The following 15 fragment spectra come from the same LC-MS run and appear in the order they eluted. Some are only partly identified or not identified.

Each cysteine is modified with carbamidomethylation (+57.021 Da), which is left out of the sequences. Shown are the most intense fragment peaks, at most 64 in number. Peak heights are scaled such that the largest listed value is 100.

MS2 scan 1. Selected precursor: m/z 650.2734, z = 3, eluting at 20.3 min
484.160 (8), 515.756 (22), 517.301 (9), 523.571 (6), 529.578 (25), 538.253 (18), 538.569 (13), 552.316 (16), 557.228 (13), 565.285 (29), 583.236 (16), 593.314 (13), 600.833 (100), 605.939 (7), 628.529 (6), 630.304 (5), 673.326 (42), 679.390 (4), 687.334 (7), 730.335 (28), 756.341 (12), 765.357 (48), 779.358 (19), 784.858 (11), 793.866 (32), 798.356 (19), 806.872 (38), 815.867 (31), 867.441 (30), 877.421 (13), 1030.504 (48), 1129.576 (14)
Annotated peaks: 867.441 y8, 1030.504 y9, 515.756 y9 2+, 1129.576 y10, 565.285 y10 2+, 673.326 y12 2+, 765.357 y14-H3PO4 2+, 815.867 y15-H3PO4 2+
Top candidate: GYTS[+79.9663]DSEVYTDHGRPGK
Assignment confidence: fair
Alternative assignments: GYT[+79.9663]SDSEVYTDHGRPGK (speculative)
Protein: Golgi-specific brefeldin A-resistance guanine nucleotide exchange factor 1 (GBF1, Q92538)
Species: Homo sapiens

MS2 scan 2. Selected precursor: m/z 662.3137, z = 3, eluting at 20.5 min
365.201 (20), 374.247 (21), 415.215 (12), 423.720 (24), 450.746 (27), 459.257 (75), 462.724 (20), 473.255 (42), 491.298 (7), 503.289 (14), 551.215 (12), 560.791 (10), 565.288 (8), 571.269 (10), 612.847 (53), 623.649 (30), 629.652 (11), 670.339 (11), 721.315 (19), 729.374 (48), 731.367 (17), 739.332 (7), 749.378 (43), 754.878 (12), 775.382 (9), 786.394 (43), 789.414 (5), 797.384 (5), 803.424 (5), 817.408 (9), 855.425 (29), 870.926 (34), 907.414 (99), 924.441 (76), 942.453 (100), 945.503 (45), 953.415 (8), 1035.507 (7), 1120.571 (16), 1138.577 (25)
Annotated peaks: 374.247 y4, 503.289 y5, 729.374 y7, 786.394 y8, 953.415 y9, 491.298 b4, 749.378 b6, 423.720 b7 2+, 945.503 b8, 473.255 b8 2+, 855.425 y9-H3PO4, 942.453 y10-H3PO4, 1138.577 y12-H3PO4, 731.367 b6-H2O, 415.215 b7-NH3 2+, 870.926 b17-H3PO4 2+, 629.652 prec-H3PO4 3+
Top candidate: KFSKEEPVSS[+79.9663]GPEEAVGK
Assignment confidence: good
Alternative assignments: KFSKEEPVS[+79.9663]SGPEEAVGK (speculative)
Protein: Nucleolar protein 56 (NOP56, O00567)
Species: Homo sapiens

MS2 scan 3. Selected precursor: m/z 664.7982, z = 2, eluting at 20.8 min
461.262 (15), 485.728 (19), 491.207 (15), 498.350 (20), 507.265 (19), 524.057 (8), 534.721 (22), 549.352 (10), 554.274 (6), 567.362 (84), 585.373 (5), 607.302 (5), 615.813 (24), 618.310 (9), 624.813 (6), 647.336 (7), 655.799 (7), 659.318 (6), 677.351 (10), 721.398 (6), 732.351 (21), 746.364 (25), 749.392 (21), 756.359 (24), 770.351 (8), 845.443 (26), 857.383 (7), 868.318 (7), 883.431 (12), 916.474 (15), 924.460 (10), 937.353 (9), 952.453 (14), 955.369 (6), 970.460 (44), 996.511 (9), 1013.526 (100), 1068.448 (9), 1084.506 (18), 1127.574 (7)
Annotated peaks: 677.351 y6, 491.207 y8 2+, 868.318 b7, 955.369 b8, 1068.448 b9, 534.721 b9 2+, 746.364 y7-H3PO4, 883.431 y8-H3PO4, 554.274 b5-H3PO4, 770.351 b7-H3PO4, 857.383 b8-H3PO4, 937.353 b8-H2O, 970.460 b9-H3PO4, 485.728 b9-H3PO4 2+, 1084.506 b10-H3PO4, 615.813 prec-H3PO4 2+, 655.799 prec-H2O 2+
Top candidate: FLSHS[+79.9663]TDSLNK
Assignment confidence: good
Alternative assignments: -
Protein: A-kinase anchor protein 13 (AKAP13, Q12802)
Species: Homo sapiens
Probable co-eluting peptide: NSNPALNDNLEK [z=2] - 618.310 y5, 732.351 y6, 845.443 y7, 916.474 y8, 1013.526 y9, 1127.574 y10

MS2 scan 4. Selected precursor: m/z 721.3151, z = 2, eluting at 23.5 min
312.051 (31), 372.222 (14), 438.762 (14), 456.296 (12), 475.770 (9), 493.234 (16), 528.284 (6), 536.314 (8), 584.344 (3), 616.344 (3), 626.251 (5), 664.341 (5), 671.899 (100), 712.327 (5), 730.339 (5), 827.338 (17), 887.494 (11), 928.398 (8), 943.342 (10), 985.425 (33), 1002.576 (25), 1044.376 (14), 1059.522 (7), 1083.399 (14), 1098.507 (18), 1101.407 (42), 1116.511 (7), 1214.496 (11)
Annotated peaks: 372.222 y3, 626.251 y5, 943.342 y8, 1044.376 y9, 1101.407 y10, 1214.496 y11, 528.284 y5-H3PO4, 730.339 y7-H3PO4, 1083.399 y10-H2O, 1116.511 y11-H3PO4
Top candidate: LNLGTDSDSS[+79.9663]PQK
Assignment confidence: fair
Alternative assignments: LNLGTDSDS[+79.9663]SPQK (speculative)
Protein: Serine/threonine-protein kinase N1 (PKN1, Q16512)
Species: Homo sapiens

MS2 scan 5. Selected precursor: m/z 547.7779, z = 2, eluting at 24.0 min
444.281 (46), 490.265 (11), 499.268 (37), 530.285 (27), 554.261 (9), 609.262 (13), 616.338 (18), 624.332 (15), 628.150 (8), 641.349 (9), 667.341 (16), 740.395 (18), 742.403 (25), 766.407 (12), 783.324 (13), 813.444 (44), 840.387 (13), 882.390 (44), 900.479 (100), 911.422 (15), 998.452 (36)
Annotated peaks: 609.262 y5, 783.324 y7, 882.390 y8
Top candidate: LVVSSPTS[+79.9663]PK
Assignment confidence: tentative
Alternative assignments: LVVS[+79.9663]SPTSPK (speculative); LVVSSPT[+79.9663]SPK (speculative); LVVSS[+79.9663]PTSPK (speculative)
Protein: Pleckstrin homology domain-containing family M member 1 (PLEKHM1, Q9Y4G2)
Species: Homo sapiens

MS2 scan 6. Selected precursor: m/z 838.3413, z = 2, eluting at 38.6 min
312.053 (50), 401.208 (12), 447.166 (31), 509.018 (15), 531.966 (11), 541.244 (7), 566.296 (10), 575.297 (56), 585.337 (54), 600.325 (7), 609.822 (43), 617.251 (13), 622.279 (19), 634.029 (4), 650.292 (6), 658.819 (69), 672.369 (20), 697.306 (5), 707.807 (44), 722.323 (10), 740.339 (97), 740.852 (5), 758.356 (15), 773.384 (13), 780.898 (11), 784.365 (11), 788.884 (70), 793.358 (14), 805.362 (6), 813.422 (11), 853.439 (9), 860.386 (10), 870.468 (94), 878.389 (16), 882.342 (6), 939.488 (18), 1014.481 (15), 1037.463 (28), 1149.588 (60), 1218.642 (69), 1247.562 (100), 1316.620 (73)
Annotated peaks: 585.337 y5, 672.369 y6, 870.468 y8, 1037.463 y9, 707.807 y12 2+, 853.439 y8-NH3, 939.488 y9-H3PO4, 1316.620 y12-H3PO4, 658.819 y12-H3PO4 2+, 541.244 b5-H3PO4
Top candidate: TCPS[+79.9663]LS[+79.9663]PTSPLNNK
Assignment confidence: good
Alternative assignments: -
Protein: E3 SUMO-protein ligase PIAS1 (PIAS1, O75925)
Species: Homo sapiens

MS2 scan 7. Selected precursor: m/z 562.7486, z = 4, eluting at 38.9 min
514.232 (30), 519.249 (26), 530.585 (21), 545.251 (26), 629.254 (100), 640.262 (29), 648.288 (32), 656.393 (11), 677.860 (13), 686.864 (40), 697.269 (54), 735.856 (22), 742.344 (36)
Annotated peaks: 514.232 y4, 629.254 y5, 742.344 y6, 640.262 b10 2+, 697.269 b11 2+, 648.288 b11-H3PO4 2+
Top candidate: SKS[+79.9663]LCHDEIENLLDSDHR
Assignment confidence: tentative
Alternative assignments: S[+79.9663]KSLCHDEIENLLDSDHR (tentative)
Protein: M-phase inducer phosphatase 2 (CDC25B, P30305)
Species: Homo sapiens

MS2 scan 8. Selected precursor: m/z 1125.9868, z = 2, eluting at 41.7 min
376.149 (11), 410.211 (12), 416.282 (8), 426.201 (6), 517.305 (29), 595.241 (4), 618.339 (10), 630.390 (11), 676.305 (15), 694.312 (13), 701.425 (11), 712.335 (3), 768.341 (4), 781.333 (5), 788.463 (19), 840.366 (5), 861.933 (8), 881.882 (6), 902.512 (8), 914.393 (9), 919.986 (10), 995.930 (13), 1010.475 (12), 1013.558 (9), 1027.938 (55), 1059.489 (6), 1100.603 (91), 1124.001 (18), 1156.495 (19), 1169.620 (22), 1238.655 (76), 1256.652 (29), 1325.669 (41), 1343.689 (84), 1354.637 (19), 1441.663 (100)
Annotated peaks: 517.305 y4, 630.390 y5, 701.425 y6, 788.463 y7, 902.512 y8, 1100.603 y10, 1354.637 y12, 1441.663 y13, 1169.620 y11-H3PO4, 1256.652 y12-H3PO4, 1343.689 y13-H3PO4, 712.335 b8-H3PO4
Top candidate: TGSS[+79.9663]PNSVSSS[+79.9663]PTNSAITQLR
Assignment confidence: tentative
Alternative assignments: TGS[+79.9663]SPNSVSSS[+79.9663]PTNSAITQLR (speculative); T[+79.9663]GSSPNSVSSS[+79.9663]PTNSAITQLR (speculative)
Protein: Zinc finger E-box-binding homeobox 2 (ZEB2, O60315)
Species: Homo sapiens

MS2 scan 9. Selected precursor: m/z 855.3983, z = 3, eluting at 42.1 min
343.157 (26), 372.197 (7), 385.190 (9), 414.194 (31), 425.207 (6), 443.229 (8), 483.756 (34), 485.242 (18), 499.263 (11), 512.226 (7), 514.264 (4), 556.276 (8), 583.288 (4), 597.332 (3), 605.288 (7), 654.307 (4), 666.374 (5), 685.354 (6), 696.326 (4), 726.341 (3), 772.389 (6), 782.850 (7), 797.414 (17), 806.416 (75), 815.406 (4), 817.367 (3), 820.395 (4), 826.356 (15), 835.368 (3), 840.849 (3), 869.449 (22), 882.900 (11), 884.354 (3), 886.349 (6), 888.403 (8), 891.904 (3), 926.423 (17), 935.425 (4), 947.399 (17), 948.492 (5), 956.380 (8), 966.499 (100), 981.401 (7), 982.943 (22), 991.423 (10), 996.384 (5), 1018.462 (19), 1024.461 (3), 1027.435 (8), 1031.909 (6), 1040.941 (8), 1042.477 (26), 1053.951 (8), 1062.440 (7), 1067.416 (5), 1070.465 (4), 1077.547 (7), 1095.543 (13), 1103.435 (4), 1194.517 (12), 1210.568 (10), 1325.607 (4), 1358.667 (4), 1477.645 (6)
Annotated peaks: 499.263 y5, 685.354 y7, 772.389 y8, 869.449 y9, 966.499 y10, 483.756 y10 2+, 1095.543 y11, 1210.568 y12, 1325.607 y13, 840.849 y16 2+, 884.354 y17 2+, 1040.941 y20 2+, 948.492 y10-H2O, 1077.547 y11-H2O, 654.307 y13-H2O 2+, 835.368 y17-H3PO4 2+, 891.904 y18-H3PO4 2+, 935.425 y19-H3PO4 2+, 666.374 b7-H2O
Top candidate: VAELALSLSS[+79.9663]TSDDEPPSSVSHGAK
Assignment confidence: speculative
Alternative assignments: VAELALSLSSTS[+79.9663]DDEPPSSVSHGAK (speculative); VAELALSLS[+79.9663]STSDDEPPSSVSHGAK (speculative); VAELALSLSST[+79.9663]SDDEPPSSVSHGAK (speculative)
Protein: Cap-specific mRNA (nucleoside-2'-O-)-methyltransferase 1 (CMTR1, Q8N1G2)
Species: Homo sapiens

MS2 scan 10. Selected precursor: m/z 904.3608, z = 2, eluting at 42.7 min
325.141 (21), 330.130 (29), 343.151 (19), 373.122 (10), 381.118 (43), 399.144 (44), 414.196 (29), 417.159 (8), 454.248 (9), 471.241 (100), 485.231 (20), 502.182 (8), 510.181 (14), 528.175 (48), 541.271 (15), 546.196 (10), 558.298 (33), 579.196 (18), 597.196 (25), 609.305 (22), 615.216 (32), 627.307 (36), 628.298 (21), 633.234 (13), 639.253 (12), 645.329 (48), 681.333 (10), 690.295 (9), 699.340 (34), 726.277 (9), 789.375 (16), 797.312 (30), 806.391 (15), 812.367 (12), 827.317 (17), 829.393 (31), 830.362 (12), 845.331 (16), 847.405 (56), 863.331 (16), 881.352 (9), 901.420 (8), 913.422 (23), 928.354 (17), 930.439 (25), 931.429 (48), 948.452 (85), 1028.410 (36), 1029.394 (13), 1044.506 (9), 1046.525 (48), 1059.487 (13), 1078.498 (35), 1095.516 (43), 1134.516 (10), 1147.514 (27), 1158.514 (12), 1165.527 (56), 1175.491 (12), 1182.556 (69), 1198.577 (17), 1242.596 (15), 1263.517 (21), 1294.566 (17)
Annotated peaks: 558.298 y5, 645.329 y6, 847.405 y8, 948.452 y9, 1095.516 y10, 1182.556 y11, 330.130 b3, 541.271 y5-NH3, 628.298 y6-NH3, 699.340 y7-NH3, 829.393 y8-H2O, 930.439 y9-H2O, 931.429 y9-NH3, 1078.498 y10-NH3, 1165.527 y11-NH3, 1294.566 y12-NH3, 863.331 b8-H3PO4
Top candidate: [+42.0106]-AESS[+79.9663]ESFTMASSPAQR
Assignment confidence: tentative
Alternative assignments: [+42.0106]-AES[+79.9663]SESFTMASSPAQR (speculative); [+42.0106]-AESSES[+79.9663]FTMASSPAQR (speculative)
Protein: DNA replication licensing factor MCM2 (MCM2, P49736)
Species: Homo sapiens

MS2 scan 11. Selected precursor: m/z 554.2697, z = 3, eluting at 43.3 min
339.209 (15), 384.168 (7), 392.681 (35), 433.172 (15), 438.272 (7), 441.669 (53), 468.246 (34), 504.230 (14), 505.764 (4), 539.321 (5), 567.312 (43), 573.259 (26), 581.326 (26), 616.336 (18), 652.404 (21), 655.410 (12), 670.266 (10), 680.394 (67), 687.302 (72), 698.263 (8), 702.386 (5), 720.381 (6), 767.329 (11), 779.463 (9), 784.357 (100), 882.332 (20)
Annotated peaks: 882.332 y7, 441.669 y7 2+, 438.272 b4, 567.312 b5, 680.394 b6, 779.463 b7, 573.259 y5-H3PO4, 687.302 y6-H3PO4, 784.357 y7-H3PO4, 392.681 y7-H3PO4 2+, 539.321 a5, 652.404 a6, 468.246 int PQLE, 581.326 int PQLEI
Top candidate: VPQLEIVPNS[+79.9663]AEER
Assignment confidence: good
Alternative assignments: -
Protein: Alpha-S1-casein (CSN1S1, P02662)
Species: Bos taurus

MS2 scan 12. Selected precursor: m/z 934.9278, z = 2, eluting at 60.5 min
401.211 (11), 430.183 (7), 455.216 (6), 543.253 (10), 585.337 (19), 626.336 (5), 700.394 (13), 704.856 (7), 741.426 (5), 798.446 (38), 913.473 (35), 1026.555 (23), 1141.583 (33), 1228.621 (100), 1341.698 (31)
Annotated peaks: 401.211 y3, 585.337 y5, 741.426 y7, 798.446 y8, 913.473 y9, 1026.555 y10, 1141.583 y11, 1228.621 y12, 1341.698 y13, 543.253 b5-H3PO4
Top candidate: S[+79.9663]LSCLSDLDGGVALEPR
Assignment confidence: tentative
Alternative assignments: SLS[+79.9663]CLSDLDGGVALEPR (tentative)
Protein: Protein phosphatase 1 regulatory subunit 3D (PPP1R3D, O95685)
Species: Homo sapiens

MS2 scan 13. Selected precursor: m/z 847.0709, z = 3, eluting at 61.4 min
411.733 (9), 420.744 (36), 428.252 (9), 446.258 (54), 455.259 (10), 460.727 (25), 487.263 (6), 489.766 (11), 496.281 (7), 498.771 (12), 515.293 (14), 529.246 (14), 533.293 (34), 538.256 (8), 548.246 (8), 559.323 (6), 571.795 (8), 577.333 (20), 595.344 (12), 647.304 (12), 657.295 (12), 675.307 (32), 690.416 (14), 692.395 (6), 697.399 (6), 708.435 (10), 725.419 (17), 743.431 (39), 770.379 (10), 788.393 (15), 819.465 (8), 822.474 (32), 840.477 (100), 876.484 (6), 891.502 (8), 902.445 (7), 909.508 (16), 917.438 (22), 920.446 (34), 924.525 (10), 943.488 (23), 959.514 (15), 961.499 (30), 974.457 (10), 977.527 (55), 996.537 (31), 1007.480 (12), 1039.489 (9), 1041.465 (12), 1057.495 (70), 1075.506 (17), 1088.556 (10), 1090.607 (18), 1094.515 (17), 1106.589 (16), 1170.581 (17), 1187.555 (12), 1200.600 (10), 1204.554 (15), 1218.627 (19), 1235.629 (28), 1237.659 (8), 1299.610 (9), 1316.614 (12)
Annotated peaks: 446.258 y4, 533.293 y5, 743.431 y7, 840.477 y8, 420.744 y8 2+, 1007.480 y9, 1094.515 y10, 675.307 b6, 788.393 b7, 917.438 b8, 974.457 b9, 1075.506 b10, 428.252 y4-H2O, 725.419 y7-H2O, 822.474 y8-H2O, 909.508 y9-H3PO4, 455.259 y9-H3PO4 2+, 996.537 y10-H3PO4, 498.771 y10-H3PO4 2+, 1204.554 y11-H2O, 577.333 b6-H3PO4, 657.295 b6-H2O, 690.416 b7-H3PO4, 770.379 b7-H2O, 819.465 b8-H3PO4, 876.484 b9-H3PO4, 977.527 b10-H3PO4, 1057.495 b10-H2O, 1090.607 b11-H3PO4, 1170.581 b11-H2O, 1299.610 b12-H2O
Top candidate: T[+79.9663]PSPLVLEGTIEQSS[+79.9663]PPLSPTTK
Assignment confidence: fair
Alternative assignments: TPS[+79.9663]PLVLEGTIEQSS[+79.9663]PPLSPTTK (speculative)
Protein: Lymphocyte-specific protein 1 (LSP1, P33241)
Species: Homo sapiens

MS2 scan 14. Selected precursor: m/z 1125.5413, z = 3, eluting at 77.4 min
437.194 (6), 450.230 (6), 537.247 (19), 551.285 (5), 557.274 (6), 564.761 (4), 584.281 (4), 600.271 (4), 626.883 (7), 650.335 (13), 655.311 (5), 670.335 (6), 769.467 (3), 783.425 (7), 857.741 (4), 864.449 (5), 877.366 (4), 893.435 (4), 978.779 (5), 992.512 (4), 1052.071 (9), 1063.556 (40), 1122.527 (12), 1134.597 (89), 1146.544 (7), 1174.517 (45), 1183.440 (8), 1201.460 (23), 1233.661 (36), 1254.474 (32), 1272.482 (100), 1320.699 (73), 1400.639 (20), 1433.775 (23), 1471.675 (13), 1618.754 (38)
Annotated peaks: 537.247 y5, 650.335 y6, 864.449 y8, 992.512 y9, 1063.556 y10, 1134.597 y11, 1233.661 y12, 1320.699 y13, 1433.775 y14, 1052.071 y21 2+, 1201.460 b11, 1272.482 b12, 1183.440 b11-H2O, 1174.517 b12-H3PO4, 1254.474 b12-H2O
Top candidate: ERSMS[+79.9663]ETGTAAAPGVSSELLSVAAQTLLSSDTK
Assignment confidence: speculative
Alternative assignments: ERS[+79.9663]MSETGTAAAPGVSSELLSVAAQTLLSSDTK (speculative); ERSMSETGT[+79.9663]AAAPGVSSELLSVAAQTLLSSDTK (speculative); ERSMSET[+79.9663]GTAAAPGVSSELLSVAAQTLLSSDTK (speculative)
Protein: Protein capicua homolog (CIC, Q96RK0)
Species: Homo sapiens

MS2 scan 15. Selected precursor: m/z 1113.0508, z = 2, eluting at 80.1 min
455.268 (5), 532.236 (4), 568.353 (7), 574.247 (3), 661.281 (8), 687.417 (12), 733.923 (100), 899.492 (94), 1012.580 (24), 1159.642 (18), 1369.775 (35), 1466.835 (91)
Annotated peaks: 687.417 y6, 899.492 y8, 1012.580 y9, 1159.642 y10, 1369.775 y12, 1466.835 y13, 733.923 y13 2+, 532.236 b5-H3PO4, 661.281 b6-H3PO4, 455.268 int PPLF, 568.353 int PPLFI
Top candidate: SFS[+79.9663]LDEPPLFIPDNIATIR
Assignment confidence: tentative
Alternative assignments: S[+79.9663]FSLDEPPLFIPDNIATIR (tentative)
Protein: PHD finger protein 3 (PHF3, Q92576)
Species: Homo sapiens

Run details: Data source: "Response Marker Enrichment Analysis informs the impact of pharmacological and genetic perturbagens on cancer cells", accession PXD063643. Organism(s): Homo sapiens. Conditions of this sample: strain: P31/FUJ; material: acute myeloid leukaemia cell line cells; health: acute myeloid leukaemia; treatment: cytarabine; dose: 2 µM; time: 24 h; extract: phosphopeptide enrichment (TiO2). Protease: trypsin. Instrument of acquisition: Q Exactive.